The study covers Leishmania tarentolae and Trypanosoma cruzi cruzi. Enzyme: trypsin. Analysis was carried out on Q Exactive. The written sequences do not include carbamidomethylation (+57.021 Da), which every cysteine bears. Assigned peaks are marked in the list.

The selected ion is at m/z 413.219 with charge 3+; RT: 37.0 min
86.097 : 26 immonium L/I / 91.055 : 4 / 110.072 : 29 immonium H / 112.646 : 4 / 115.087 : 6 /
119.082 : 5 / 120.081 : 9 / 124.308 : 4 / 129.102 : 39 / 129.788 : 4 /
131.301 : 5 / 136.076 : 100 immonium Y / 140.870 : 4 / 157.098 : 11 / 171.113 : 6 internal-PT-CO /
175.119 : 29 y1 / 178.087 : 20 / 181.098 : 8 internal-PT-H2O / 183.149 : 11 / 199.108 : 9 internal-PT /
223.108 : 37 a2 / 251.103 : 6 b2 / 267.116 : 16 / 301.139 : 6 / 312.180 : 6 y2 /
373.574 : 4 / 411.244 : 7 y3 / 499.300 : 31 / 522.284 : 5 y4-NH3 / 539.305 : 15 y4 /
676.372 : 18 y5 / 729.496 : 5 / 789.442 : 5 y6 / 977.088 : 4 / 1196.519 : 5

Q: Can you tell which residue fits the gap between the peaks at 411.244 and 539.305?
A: gap=128.061; residue=glutamine (Q); residue mass=128.059

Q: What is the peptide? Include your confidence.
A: YSPTIHQVHR - confident

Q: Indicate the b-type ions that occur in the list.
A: b2.

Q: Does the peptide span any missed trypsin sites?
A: None.